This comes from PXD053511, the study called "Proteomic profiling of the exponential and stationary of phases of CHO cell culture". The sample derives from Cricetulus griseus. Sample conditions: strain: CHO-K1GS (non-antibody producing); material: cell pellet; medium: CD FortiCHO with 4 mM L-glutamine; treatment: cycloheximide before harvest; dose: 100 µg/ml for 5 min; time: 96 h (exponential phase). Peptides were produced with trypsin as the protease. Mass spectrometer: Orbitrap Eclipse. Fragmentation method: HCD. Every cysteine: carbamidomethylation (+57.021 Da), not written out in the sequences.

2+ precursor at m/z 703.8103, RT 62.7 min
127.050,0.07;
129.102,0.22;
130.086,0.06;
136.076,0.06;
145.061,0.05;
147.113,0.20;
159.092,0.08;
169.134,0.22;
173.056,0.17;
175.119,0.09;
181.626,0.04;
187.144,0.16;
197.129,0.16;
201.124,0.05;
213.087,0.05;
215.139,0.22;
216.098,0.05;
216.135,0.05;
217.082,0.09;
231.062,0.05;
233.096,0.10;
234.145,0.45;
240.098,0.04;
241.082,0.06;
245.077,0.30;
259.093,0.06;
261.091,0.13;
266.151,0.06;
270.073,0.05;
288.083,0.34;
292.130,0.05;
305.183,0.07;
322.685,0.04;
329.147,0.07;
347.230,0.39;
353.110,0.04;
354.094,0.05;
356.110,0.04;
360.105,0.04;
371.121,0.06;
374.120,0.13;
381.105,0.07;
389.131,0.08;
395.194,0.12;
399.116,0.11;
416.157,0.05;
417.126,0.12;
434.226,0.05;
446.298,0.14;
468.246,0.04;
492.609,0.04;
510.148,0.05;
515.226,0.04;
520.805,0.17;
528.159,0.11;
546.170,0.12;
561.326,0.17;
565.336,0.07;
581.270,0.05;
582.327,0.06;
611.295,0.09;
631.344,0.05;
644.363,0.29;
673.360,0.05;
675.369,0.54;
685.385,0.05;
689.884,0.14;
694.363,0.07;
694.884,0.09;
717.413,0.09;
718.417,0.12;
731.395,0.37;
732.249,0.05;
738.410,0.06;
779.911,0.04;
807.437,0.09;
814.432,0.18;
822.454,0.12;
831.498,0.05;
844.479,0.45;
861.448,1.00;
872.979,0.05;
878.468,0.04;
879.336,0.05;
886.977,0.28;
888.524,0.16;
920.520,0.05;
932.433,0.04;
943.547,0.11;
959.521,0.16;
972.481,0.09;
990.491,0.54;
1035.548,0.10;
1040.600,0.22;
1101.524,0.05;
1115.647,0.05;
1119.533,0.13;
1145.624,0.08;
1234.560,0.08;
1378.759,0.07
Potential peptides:
1. GDDEEWNDVLSK (99%)
Modified residues: none
Formula: C59H87N15O25
Calculated mass: 1405.5998 Da
Precursor error: +4.5 ppm
Share of listed intensity explained: 45%
Backbone bonds with an ion: 10 of 11
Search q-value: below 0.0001
Protein match: RNA cytidine acetyltransferase (Nat10, G3GYY4)
Position in protein: 967-978
Taxon: Cricetulus griseus
Measured neutral mass: 1405.606 Da
Fragment annotation:
147.11,y1
234.15,y2
347.23,y3
446.30,y4
561.33,y5
675.37,y6
861.45,y7
990.49,y8
1119.53,y9
1234.56,y10
173.06,b2
288.08,b3
417.13,b4
546.17,b5
732.25,b6
129.10,y1-H2O
130.09,y1-NH3
216.14,y2-H2O
972.48,y8-H2O
1101.52,y9-H2O
270.07,b3-H2O
399.12,b4-H2O
528.16,b5-H2O
145.06,a2
389.13,a4
329.15,int. NDV
356.11,int. DEE-H2O
360.11,int. DDE
374.12,int. DEE
416.16,int. WND
515.23,int. WNDV
159.09,Imm-W
Probable co-eluting peptide: TLVNKEEPPKELPPAEPVLSPLEGTK (4+), giving b2 215.14, y3 305.18, y4 434.23, y6 644.36, b6 685.39, y7 731.40, b7 814.43, y8 844.48, y9 943.55, y10 1040.60, b12 1378.76